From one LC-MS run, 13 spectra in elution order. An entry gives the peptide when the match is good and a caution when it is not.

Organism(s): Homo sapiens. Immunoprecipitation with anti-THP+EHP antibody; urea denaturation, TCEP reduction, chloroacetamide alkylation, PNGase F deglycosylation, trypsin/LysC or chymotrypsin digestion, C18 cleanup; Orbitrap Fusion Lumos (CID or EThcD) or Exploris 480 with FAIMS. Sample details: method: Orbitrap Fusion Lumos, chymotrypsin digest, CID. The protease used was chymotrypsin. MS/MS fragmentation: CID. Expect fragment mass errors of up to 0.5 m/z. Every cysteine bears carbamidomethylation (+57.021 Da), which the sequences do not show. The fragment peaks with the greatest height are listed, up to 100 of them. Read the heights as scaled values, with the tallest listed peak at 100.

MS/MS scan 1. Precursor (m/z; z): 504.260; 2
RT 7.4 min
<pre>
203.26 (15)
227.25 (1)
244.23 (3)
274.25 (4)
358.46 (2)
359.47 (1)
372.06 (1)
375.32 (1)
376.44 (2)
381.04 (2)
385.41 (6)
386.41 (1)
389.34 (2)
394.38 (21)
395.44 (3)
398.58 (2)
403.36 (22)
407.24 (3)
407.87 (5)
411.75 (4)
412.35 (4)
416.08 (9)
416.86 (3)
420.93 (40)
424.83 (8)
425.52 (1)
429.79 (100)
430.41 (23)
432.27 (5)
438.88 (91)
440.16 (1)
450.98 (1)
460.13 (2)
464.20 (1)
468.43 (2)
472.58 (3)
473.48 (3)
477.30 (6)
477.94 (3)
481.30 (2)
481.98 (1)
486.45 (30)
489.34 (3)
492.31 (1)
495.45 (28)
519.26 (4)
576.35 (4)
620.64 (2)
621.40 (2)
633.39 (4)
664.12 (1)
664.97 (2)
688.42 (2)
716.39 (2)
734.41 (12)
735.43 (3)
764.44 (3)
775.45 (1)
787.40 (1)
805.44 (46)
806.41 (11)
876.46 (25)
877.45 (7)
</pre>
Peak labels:
203.26 y2
274.25 y3
489.34 y6
764.44 y9
244.23 b2
519.26 b5
633.39 b7
734.41 b8
805.44 b9
403.36 b9(2+)
876.46 b10
438.88 b10(2+)
394.38 b9-18(2+)
495.45 precursor-18(2+)
735.43 b8 isotope
806.41 b9 isotope
877.45 b10 isotope
Possible peptides:
1) SRSTSGGTAAL	confident
Formula: C39H70N14O17
Intensity explained: 50%
Stretches of unproven order: S1-R2, S3-S5

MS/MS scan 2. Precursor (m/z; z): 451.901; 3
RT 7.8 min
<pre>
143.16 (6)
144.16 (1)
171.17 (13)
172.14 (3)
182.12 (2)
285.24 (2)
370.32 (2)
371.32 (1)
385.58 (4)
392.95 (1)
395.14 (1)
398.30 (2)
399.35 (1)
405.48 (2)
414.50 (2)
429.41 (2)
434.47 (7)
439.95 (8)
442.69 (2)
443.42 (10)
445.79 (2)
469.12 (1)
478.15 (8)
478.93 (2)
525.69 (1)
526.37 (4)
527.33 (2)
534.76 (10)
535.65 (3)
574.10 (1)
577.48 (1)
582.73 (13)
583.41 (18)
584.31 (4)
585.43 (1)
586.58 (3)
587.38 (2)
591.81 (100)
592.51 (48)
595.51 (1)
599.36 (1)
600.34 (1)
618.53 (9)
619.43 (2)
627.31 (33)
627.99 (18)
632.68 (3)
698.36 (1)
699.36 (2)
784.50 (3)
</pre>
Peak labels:
182.12 y1
583.41 y5
698.36 y6
478.15 y8(2+)
534.76 y9(2+)
591.81 y10(2+)
627.31 y11(2+)
171.17 b2
285.24 b3
398.30 b4
586.58 b11(2+)
618.53 y11-18(2+)
143.16 a2
445.79 precursor-18(3+)
584.31 y5 isotope
Possible peptides:
1) VANIKQ(+0.98)DGSEKY picked at isotope +1	possible
2) VAN(+0.98)IKQDGSEKY picked at isotope +1	unlikely

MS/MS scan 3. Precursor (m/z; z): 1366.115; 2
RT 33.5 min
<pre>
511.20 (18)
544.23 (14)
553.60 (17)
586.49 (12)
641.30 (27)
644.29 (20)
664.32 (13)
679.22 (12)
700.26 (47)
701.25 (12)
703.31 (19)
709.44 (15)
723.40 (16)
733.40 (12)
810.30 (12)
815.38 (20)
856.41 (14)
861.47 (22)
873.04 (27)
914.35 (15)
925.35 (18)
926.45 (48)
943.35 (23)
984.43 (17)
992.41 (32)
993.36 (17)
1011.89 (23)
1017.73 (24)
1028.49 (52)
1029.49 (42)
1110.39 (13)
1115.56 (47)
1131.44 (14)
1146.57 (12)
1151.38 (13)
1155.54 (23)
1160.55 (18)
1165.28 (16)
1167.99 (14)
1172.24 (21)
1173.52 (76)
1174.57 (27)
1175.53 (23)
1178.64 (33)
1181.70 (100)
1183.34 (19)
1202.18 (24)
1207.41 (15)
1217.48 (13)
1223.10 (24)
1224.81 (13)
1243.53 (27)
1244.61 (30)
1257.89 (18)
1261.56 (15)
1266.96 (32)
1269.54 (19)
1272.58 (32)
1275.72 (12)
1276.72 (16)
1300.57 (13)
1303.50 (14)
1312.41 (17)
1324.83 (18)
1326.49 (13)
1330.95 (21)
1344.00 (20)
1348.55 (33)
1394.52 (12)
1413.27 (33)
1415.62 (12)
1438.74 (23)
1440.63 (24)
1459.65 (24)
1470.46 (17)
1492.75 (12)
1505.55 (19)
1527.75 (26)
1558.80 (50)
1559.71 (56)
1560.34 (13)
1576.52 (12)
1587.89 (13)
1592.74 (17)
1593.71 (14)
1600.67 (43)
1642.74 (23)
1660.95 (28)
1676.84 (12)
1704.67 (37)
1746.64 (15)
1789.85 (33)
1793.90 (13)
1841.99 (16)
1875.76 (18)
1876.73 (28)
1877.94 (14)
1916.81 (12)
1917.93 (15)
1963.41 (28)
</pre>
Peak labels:
700.26 y6
815.38 y7
943.35 y8
1173.52 y10
1272.58 y11
1875.76 y17
641.30 b6
856.41 b8
1028.49 b10
1115.56 b11
1243.53 b12
1459.65 b14
1558.80 b15
1916.81 b18
1181.70 b22(2+)
925.35 y8-18
511.20 b5-17
1642.74 b16-17
701.25 y6 isotope
1029.49 b10 isotope
1174.57 y10 isotope
1559.71 b15 isotope
1917.93 b18 isotope
Possible peptides:
1) KVDNALQSGN(+0.98)SQESVTEQDSKDSTY	probable
Formula: C110H175N31O50
Intensity explained: 34%
Stretches of unproven order: K1-L6, Q7-S8, G9-N10, E13-S14, T16-E17, S20-D22, S23-Y25

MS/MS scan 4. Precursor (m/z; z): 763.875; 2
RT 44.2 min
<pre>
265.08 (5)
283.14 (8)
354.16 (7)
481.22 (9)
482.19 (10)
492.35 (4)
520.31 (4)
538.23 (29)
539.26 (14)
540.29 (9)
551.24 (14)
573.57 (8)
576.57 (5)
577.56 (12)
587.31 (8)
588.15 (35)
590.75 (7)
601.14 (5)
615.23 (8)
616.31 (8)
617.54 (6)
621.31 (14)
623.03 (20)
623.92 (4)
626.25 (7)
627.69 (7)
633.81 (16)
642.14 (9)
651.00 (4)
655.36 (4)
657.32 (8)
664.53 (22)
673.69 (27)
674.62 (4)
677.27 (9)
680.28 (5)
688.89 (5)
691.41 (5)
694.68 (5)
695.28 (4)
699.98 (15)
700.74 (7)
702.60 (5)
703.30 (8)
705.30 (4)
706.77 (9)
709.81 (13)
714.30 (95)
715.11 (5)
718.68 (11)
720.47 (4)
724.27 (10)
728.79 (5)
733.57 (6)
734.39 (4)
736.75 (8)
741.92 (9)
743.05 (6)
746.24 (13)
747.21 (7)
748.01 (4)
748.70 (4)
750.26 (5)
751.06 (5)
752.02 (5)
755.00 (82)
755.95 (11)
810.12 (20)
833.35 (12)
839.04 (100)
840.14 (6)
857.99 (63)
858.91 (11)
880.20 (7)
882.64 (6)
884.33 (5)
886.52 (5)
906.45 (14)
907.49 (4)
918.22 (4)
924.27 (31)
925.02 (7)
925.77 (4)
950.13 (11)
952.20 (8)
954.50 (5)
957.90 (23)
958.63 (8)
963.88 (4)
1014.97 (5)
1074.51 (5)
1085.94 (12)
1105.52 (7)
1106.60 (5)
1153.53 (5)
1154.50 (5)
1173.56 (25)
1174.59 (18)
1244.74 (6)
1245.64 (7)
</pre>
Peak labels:
283.14 y2
354.16 y3
621.31 y6
1105.52 y11
714.30 y14(2+)
746.24 b8
906.45 b9
1074.51 b11
1173.56 b12
587.31 b12(2+)
1244.74 b13
623.03 b13(2+)
265.08 y2-18
615.23 b7-18
755.00 precursor-18(2+)
747.21 b8 isotope
907.49 b9 isotope
1106.60 y11 isotope
1174.59 b12 isotope
Possible peptides:
1) VQGHPGGLCPAVATY	confident
Formula: C67H103N19O20S
Intensity explained: 29%
Stretches of unproven order: Q2-H4, P5-L8, P10-A11, T14-Y15

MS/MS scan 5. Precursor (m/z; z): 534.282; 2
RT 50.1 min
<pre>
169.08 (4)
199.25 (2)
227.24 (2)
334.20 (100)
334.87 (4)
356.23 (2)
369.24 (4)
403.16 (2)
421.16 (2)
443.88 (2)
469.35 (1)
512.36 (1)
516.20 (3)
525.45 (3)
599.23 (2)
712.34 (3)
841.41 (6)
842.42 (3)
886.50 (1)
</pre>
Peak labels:
599.23 y4
841.41 y6
227.24 b2
356.23 b3
469.35 b4
886.50 b7
199.25 a2
525.45 precursor-18(2+)
842.42 y6 isotope
Possible peptides:
1) ILEICTRY	probable
Formula: C47H78N12O14S
Intensity explained: 15%
Stretches of unproven order: C5-R7

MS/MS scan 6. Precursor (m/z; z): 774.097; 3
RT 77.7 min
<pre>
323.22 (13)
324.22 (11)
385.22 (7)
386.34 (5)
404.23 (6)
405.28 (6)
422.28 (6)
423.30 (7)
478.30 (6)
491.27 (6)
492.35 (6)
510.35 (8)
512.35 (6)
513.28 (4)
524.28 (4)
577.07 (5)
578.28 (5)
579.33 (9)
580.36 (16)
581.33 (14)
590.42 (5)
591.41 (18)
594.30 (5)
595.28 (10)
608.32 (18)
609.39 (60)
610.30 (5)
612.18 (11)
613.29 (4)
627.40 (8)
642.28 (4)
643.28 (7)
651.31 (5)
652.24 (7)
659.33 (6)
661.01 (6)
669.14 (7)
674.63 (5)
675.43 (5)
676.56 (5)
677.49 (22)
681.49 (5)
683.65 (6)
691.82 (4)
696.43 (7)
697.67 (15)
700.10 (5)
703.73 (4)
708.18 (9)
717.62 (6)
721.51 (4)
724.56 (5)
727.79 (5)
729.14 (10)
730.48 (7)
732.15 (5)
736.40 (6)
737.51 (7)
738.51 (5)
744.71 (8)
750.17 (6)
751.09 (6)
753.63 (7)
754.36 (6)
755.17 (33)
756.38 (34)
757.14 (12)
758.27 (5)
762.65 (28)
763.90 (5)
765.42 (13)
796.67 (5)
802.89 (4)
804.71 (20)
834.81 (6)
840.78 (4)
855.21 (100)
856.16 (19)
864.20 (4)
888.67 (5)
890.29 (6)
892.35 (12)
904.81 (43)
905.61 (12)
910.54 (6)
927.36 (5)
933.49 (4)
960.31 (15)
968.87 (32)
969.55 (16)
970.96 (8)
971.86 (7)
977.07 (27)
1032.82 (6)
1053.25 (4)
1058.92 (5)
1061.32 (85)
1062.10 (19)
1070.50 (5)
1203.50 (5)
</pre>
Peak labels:
756.38 y7
697.67 y14(2+)
755.17 y15(2+)
804.71 y16(2+)
855.21 y17(2+)
904.81 y18(2+)
968.87 y19(2+)
1061.32 y21(2+)
385.22 b4
612.18 b6
927.36 b9
595.28 b6-17
613.29 b6 isotope
Possible peptides:
1) AQGQQVTVDGEAVALPVAVGRVR	probable
Formula: C99H170N32O32
Intensity explained: 35%
Stretches of unproven order: A1-Q2, G3-Q4, G10-P16, V17-R23

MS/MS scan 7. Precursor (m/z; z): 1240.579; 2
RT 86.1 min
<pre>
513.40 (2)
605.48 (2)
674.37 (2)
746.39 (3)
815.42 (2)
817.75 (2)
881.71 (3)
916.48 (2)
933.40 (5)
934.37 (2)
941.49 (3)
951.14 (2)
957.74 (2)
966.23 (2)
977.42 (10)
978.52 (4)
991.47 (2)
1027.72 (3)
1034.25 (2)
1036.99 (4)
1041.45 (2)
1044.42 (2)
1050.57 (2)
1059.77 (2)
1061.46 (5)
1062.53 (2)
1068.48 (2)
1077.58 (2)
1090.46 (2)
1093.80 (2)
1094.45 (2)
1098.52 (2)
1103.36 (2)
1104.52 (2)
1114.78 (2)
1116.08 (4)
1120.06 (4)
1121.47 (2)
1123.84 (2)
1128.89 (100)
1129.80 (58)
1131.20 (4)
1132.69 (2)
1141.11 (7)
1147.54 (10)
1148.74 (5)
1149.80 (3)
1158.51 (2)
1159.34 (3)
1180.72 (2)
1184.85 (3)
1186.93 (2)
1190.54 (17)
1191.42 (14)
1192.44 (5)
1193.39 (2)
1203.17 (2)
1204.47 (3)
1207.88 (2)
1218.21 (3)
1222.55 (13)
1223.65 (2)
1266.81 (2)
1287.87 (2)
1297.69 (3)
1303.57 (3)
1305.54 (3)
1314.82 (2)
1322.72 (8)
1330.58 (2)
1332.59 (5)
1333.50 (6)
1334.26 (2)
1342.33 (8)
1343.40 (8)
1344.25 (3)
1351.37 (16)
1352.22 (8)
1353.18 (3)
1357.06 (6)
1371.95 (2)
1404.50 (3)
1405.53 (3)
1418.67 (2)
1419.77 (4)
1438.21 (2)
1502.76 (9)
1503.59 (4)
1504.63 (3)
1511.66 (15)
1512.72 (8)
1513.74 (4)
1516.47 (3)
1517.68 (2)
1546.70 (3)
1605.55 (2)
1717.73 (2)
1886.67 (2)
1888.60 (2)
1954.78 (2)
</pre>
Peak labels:
933.40 y8
1061.46 y9
1332.59 y12
1502.76 y14
977.42 b11
1147.54 b13
1418.67 b16
1546.70 b17
746.39 b9-17
934.37 y8 isotope
978.52 b11 isotope
1062.53 y9 isotope
1148.74 b13 isotope
1503.59 y14 isotope
Possible peptides:
1) SGSKSGTSATLGITGLQTGDEADYY picked at isotope +1	probable
Formula: C104H163N27O43
Intensity explained: 13%
Stretches of unproven order: S1-L11, G12-I13, T14-L16, T18-Y25

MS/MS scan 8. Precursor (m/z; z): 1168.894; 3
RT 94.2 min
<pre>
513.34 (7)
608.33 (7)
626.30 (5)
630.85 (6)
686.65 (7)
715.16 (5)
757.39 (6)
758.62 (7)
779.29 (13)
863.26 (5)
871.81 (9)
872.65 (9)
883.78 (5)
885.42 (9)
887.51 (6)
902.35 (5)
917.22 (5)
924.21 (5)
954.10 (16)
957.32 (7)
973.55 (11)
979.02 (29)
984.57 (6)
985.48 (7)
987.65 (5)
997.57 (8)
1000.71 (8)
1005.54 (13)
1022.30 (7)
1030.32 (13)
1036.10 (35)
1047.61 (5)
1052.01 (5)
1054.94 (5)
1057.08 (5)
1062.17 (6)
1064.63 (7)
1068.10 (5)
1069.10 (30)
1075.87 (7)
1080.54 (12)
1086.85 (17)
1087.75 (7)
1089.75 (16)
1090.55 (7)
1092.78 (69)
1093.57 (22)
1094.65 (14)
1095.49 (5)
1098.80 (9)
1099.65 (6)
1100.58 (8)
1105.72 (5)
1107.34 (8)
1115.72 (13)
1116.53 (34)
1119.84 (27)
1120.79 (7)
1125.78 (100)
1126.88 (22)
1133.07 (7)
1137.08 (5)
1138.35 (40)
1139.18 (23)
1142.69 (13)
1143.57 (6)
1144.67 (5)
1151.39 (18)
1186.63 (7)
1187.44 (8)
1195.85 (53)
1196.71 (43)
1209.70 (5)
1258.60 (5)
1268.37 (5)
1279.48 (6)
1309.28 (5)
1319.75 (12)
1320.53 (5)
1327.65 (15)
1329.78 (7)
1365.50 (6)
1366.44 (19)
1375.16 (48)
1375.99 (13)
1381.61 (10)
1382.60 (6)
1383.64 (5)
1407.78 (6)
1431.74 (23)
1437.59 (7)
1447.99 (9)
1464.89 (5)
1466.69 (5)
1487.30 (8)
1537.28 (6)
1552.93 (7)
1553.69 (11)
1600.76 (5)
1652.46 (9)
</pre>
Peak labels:
757.39 y7
887.51 b7
779.29 b13(2+)
871.81 b14(2+)
1000.71 b17(2+)
1080.54 b18(2+)
1138.35 b19(2+)
1552.93 b26(2+)
1327.65 y12-18
1115.72 y10 or b9
1195.85 y21(2+) or b20(2+)
Possible peptides:
1) RCEGRVEVEQKGQWGTVCDDGWDIKDVAVL	probable
Formula: C149H234N44O50S2
Intensity explained: 14%
Stretches of unproven order: R1-E7, V8-Q13, G15-V17, D20-D23, I24-D26, V27-L30

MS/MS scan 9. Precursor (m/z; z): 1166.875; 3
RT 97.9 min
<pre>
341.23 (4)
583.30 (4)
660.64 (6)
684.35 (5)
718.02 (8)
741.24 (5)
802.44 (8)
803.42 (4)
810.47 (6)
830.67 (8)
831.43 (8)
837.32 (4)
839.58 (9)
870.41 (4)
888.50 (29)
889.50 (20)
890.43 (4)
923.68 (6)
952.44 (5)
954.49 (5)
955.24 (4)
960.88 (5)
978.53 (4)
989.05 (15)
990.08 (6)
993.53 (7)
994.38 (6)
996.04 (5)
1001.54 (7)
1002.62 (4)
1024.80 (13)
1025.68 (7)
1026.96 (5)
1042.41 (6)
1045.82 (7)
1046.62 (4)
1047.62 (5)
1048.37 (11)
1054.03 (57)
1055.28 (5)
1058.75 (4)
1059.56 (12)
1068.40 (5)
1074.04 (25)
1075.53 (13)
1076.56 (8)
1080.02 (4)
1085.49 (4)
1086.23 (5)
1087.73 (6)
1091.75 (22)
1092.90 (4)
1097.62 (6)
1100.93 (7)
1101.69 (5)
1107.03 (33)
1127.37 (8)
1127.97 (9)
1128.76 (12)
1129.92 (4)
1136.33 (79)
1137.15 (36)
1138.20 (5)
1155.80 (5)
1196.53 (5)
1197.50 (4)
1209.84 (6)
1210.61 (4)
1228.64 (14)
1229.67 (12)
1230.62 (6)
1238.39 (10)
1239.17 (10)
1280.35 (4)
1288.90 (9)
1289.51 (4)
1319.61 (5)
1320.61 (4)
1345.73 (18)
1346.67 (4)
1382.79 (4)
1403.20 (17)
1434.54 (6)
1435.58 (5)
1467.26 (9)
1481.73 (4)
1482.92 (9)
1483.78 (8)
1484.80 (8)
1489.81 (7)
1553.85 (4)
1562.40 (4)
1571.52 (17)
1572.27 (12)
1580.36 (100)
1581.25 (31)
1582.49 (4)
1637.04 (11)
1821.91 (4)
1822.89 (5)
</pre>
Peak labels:
1434.54 y11
839.58 y13(2+)
1087.73 y18(2+)
1136.33 y19(2+)
1238.39 y21(2+)
1288.90 y22(2+)
341.23 b3
810.47 b7
923.68 b8
1228.64 b11
1382.79 b13
1821.91 b17
1229.67 b11 isotope
1435.58 y11 isotope
1822.89 b17 isotope
Possible peptides:
1) NLLPEKDLTGFPGPLNDQDNEDCINRHN(+0.98)VY	unlikely
2) NLLPEKDLTGFPGPLNDQDN(+0.98)EDCINRHNVY	unlikely
3) NLLPEKDLTGFPGPLNDQDNEDCIN(+0.98)RHNVY	unlikely

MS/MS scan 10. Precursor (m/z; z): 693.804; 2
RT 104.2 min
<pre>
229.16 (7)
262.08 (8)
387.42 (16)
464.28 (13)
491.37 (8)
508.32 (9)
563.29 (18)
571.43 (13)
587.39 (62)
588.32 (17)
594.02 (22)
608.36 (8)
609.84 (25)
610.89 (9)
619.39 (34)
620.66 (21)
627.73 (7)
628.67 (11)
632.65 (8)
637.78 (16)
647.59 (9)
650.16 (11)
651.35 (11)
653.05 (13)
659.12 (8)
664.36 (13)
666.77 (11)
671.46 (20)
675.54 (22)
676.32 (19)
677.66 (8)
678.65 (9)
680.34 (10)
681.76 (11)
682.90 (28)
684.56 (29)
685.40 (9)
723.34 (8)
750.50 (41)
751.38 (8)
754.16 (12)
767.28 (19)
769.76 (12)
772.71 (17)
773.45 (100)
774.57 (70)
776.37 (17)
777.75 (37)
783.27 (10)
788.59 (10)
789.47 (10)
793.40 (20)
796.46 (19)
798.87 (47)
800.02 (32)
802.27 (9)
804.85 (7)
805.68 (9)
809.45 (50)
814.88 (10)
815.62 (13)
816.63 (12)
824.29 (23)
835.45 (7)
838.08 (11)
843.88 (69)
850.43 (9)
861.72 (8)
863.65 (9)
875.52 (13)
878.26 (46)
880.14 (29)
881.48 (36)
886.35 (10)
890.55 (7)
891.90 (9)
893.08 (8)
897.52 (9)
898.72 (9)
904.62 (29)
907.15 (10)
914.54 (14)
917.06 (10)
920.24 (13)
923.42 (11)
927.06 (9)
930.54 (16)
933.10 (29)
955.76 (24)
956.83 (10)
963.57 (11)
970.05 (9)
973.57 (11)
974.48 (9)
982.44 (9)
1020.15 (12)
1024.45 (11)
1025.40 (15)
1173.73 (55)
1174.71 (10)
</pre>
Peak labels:
262.08 y2
464.28 y4
723.34 y6
982.44 y9
664.36 b7
923.42 b9
1024.45 b10
563.29 y5 or b6
824.29 y7 or b8
Possible peptides:
1) DFAAGTTCVTTGW	possible

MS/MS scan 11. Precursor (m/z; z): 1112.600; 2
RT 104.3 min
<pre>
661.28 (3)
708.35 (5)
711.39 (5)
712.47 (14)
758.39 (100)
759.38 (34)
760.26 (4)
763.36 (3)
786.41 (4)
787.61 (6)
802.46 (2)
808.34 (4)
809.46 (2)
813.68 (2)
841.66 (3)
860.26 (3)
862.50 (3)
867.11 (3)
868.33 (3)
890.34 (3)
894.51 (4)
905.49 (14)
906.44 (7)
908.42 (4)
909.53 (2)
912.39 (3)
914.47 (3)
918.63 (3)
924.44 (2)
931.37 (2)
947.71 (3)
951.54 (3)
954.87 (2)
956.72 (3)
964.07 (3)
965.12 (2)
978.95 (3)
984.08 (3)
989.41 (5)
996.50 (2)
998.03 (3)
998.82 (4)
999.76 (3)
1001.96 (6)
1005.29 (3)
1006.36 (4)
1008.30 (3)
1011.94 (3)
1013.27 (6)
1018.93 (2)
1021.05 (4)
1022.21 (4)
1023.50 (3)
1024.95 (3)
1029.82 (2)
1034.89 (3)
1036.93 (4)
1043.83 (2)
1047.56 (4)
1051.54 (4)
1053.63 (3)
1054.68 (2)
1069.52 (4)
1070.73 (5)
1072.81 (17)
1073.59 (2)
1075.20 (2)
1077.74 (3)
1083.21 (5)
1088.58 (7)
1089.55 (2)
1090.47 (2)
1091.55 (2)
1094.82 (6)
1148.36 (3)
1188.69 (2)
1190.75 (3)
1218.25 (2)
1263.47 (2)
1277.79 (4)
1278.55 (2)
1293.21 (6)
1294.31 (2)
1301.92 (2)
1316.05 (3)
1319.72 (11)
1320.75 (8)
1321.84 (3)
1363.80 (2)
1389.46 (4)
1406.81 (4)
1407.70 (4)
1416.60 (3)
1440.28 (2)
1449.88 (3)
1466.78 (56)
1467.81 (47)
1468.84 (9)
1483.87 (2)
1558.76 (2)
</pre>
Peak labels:
661.28 y6
758.39 y7
1416.60 y13
808.34 b8
1466.78 b14
1088.58 b11-17
1188.69 b12-18
1449.88 b14-17
905.49 b9 or y8
1319.72 y12 or b13
759.38 y7 isotope
809.46 b8 isotope
1089.55 b11-17 isotope
1467.81 b14 isotope
Possible peptides:
1) VLGQPKANPTVTLFPPSSEEL	probable
Formula: C101H162N24O32
Intensity explained: 48%
Stretches of unproven order: V1-N8, P9-F14, P16-L21

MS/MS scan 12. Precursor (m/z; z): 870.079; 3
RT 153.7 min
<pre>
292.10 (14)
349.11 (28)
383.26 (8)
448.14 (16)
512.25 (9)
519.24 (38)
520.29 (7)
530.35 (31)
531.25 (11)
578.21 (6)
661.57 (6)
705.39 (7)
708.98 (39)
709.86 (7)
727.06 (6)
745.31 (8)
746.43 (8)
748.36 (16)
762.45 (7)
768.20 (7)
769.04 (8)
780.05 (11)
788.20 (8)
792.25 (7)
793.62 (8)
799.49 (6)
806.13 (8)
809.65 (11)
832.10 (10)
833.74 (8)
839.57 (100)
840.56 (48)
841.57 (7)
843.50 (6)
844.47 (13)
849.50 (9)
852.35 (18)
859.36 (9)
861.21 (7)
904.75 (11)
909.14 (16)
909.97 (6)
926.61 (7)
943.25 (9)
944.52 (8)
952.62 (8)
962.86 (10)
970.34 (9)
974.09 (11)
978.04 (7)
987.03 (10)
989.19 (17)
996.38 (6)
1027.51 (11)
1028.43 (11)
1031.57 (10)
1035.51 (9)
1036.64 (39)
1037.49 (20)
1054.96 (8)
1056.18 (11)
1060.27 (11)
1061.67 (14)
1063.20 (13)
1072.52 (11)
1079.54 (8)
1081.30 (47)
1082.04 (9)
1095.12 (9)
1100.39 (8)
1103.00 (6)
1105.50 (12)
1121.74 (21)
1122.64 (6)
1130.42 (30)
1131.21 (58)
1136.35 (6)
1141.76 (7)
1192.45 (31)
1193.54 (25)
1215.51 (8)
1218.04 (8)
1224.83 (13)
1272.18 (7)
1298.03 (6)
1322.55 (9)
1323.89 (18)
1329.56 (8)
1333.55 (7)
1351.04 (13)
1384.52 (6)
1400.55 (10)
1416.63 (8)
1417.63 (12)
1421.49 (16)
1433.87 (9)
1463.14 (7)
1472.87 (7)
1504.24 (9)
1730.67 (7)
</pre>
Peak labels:
292.10 y2
349.11 y3
448.14 y4
519.24 y5
705.39 y7
1192.45 y12
383.26 b4
530.35 b5
839.57 b8
926.61 b9
1215.51 b11
1329.56 b12
1416.63 b13
708.98 b13(2+)
909.14 b17(2+)
952.62 b18(2+)
1081.30 b21(2+)
1130.42 b22(2+)
512.25 b5-18
748.36 b14-18(2+)
849.50 b16-18(2+)
987.03 b19-18(2+)
1036.64 b20-18(2+)
1121.74 b22-18(2+)
520.29 y5 isotope
531.25 b5 isotope
840.56 b8 isotope
1193.54 y12 isotope
Possible peptides:
1) APTLFPLVSCENSPSDTSSVAVGCL	confident
Formula: C111H178N28O40S2
Intensity explained: 47%
Stretches of unproven order: A1-L4, P6-V8, C10-E11, P14-T17, S19-V20, C24-L25

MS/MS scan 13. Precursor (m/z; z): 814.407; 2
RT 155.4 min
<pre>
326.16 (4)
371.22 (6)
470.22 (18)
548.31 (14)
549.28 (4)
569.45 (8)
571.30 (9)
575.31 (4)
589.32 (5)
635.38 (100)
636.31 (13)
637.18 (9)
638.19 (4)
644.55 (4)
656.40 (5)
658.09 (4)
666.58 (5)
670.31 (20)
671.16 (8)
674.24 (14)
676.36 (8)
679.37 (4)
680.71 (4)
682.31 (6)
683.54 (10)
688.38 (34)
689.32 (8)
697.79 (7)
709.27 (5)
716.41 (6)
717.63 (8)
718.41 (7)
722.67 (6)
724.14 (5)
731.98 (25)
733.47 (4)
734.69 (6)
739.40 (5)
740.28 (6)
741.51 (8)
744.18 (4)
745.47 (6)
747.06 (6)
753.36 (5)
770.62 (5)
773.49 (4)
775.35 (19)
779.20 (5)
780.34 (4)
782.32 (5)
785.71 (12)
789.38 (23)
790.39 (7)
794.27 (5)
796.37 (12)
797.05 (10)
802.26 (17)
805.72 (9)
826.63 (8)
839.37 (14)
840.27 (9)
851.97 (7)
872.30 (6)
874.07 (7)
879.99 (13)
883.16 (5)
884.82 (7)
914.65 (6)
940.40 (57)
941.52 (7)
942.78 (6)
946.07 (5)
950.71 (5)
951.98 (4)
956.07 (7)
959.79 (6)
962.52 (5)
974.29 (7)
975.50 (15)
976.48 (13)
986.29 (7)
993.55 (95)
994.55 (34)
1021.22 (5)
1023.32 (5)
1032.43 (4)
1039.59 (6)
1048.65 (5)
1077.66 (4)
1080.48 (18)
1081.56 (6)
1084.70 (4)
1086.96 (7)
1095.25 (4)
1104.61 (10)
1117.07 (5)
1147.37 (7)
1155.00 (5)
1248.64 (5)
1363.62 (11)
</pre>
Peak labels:
548.31 y5
635.38 y6
782.32 y7
839.37 y8
940.40 y9
1039.59 y10
589.32 b5
688.38 b6
789.38 b7
993.55 b9
1080.48 b10
1248.64 b12
1363.62 b13
571.30 b5-18
670.31 b6-18
975.50 b9-18
549.28 y5 isotope
636.31 y6 isotope
671.16 b6-18 isotope
689.32 b6 isotope
790.39 b7 isotope
840.27 y8 isotope
941.52 y9 isotope
994.55 b9 isotope
1081.56 b10 isotope
Possible peptides:
1) TITCLVTGFSPADVF	confident
Formula: C74H114N16O23S
Intensity explained: 50%
Stretches of unproven order: T1-L5, P11-A12, V14-F15